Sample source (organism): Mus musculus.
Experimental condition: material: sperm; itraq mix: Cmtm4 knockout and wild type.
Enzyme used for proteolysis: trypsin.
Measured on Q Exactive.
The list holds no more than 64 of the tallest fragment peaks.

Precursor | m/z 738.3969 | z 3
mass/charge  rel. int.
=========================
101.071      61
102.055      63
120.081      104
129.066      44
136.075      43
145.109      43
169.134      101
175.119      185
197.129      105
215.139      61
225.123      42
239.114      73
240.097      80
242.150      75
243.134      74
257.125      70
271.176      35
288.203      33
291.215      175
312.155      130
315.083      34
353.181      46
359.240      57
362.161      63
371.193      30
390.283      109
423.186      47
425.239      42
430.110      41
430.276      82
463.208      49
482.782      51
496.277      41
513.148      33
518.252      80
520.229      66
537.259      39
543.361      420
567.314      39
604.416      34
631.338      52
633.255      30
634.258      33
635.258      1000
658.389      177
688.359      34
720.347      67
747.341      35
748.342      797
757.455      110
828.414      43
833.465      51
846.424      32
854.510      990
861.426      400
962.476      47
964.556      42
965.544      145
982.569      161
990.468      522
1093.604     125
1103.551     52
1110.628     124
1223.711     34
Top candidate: (itraq4)-GC(cam)TGDLLEIQQPVDLAALR - confident, 99%
Mods: an iTRAQ 4-plex tag on the N-terminus and carbamidomethylation on C2
Monoisotopic mass: 2212.1644 Da
Precursor error: +2.0 ppm
Intensity explained: 85%
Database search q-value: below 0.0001
Source protein: 5-oxoprolinase (Oplah, Q8K010)
Location: 155-173
Protein's organism: Mus musculus
Observed mass: 2212.169 Da
Peak identities:
immonium Q 101.071
immonium E 102.055
intact tag 145.109
internal PV-CO 169.134
y1 175.119
internal PV 197.129
internal LE-CO 215.139
internal LE-H2O 225.123
internal IQ 242.150
internal LE 243.134
internal QQ 257.125
y2-NH3 271.176
y2 288.203
internal PVD 312.155
internal EIQ-H2O 353.181
y3 359.240
b2 362.161
internal EIQ 371.193
internal PVDL 425.239
y4 430.276
b3 463.208
y9-H2O^2 482.782
internal PVDLA 496.277
b4 520.229
y5 543.361
internal PVDLAA 567.314
b5 635.258
y6 658.389
a6 720.347
b6 748.342
y7 757.455
y8 854.510
b7 861.426
a8 962.476
y9-H2O 964.556
y9-NH3 965.544
y9 982.569
b8 990.468
y10-NH3 1093.604
b9 1103.551
y10 1110.628
y11 1223.711